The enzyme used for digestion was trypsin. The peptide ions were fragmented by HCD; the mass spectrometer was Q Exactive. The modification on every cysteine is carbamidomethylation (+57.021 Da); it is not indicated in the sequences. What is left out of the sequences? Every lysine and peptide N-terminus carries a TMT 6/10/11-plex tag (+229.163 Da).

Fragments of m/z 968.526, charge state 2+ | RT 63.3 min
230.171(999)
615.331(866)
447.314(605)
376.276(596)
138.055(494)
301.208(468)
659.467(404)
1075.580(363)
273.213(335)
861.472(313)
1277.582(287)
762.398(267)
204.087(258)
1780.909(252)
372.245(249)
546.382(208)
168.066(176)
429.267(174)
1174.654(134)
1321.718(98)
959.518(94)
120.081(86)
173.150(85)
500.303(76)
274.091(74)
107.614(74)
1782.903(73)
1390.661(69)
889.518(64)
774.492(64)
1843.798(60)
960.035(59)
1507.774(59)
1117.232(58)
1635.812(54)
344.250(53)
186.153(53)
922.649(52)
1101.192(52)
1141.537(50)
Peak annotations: [(376.28, "y1 +K"), (447.31, "y2 +A"), (546.38, "y3 +V"), (659.47, "y4 +L"), (774.49, "y5 +D"), (889.52, "y6 +D"), (1075.58, "y8 +GE"), (1174.65, "y9 +V"), (1321.72, "y10 +F"), (1507.77, "y12 +AD"), (301.21, "b1 +A"), (372.25, "b2 +A"), (429.27, "b3 +G"), (500.30, "b4 +A"), (615.33, "b5 +D"), (762.40, "b6 +F"), (861.47, "b7 +V"), (1277.58, "b11"), (1390.66, "b12 +L"), (273.21, "a1"), (344.25, "a2"), (959.52, "p-H2O(2+)"), (120.08, "Imm-F"), (230.17, "tag ion")]
ID: AAGADFVGEDDLVAK
ID confidence: 99%
Formula: C80[13C]8H140N18[15N]2O28
Share of listed intensity explained: 78%
Cleavages seen: 13 of 14
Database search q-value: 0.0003
Precursor neutral mass: 1935.037 Da